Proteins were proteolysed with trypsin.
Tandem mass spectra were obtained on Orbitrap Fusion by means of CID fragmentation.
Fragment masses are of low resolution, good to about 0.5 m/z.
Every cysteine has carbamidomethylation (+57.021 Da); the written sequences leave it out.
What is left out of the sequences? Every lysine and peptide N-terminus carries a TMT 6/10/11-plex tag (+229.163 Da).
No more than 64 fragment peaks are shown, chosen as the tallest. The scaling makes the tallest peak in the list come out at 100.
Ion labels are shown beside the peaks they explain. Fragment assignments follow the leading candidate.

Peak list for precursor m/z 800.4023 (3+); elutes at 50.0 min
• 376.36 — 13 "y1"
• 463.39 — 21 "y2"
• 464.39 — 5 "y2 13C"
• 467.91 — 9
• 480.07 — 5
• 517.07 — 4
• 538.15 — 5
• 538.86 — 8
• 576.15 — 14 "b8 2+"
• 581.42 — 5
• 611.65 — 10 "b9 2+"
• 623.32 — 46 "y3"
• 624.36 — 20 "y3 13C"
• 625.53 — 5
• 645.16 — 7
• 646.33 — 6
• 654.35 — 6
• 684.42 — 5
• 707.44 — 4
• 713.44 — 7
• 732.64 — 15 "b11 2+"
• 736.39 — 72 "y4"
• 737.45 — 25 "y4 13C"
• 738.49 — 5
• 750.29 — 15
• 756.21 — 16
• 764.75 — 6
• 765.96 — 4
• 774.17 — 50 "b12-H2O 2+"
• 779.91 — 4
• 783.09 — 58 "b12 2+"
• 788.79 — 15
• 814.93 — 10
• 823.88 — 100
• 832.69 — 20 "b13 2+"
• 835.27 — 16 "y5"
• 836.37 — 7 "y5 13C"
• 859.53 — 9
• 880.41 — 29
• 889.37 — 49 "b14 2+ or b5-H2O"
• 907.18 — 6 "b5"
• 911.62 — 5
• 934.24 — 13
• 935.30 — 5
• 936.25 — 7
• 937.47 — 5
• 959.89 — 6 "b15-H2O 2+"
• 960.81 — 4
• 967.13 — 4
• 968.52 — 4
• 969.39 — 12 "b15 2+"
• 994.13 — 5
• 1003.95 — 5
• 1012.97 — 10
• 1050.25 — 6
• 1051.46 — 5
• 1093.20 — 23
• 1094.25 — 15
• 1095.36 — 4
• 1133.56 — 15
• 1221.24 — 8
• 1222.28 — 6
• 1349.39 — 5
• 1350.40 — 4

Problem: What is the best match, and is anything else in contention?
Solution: QCQCTSVGAQNTVICSK 0.99

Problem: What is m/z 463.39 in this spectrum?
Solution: m/z 463.39 is identified as y2, representing the last 2 residues (SK), charge 1+.